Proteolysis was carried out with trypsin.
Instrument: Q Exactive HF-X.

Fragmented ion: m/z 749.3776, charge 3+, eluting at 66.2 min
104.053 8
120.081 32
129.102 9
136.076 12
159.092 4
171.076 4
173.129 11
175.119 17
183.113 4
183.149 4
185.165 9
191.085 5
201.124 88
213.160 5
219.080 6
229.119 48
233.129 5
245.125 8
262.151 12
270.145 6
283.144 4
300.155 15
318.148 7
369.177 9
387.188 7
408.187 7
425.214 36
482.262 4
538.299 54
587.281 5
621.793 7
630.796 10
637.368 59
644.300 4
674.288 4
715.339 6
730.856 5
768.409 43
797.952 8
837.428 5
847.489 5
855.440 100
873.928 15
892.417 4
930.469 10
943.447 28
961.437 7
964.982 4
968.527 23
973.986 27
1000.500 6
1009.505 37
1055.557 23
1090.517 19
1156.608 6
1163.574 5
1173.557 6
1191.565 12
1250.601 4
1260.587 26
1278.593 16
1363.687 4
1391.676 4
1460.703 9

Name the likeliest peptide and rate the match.
DLASLGRDDFTSLSMVLYSR, very strong, 99%

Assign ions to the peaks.
855.440 y7; 201.124 a2; 637.368 y5; 538.299 y4; 229.119 b2; 768.409 y6; 1009.505 y18++; 425.214 y3; 120.081 Imm-F; 943.447 b9; 973.986 y17++; 1260.587 b12-H2O; 1055.557 y9; 968.527 y8; 1090.517 b10; 175.119 y1; 1278.593 b12; 300.155 b3; 873.928 y15++; 262.151 y2; 136.076 Imm-Y; 1191.565 b11; 930.469 y16++; 630.796 b12-H2O++; 369.177 b4-H2O; 185.165 internal VL-CO; 1460.703 b14-H2O; 104.053 Imm-M; 245.125 y2-NH3; 387.188 b4; 318.148 internal SMV; 408.187 y3-NH3; 219.080 internal SM; 1156.608 y10; 1173.557 b11-H2O; 1000.500 y18-H2O++; 213.160 internal VL; 1163.574 a11; 730.856 b14-H2O++; 587.281 b11-H2O++; 837.428 y7-H2O; 191.085 internal SM-CO; 482.262 b5-H2O; 964.982 y17-H2O++; 1250.601 a12; 1363.687 a13; 1391.676 b13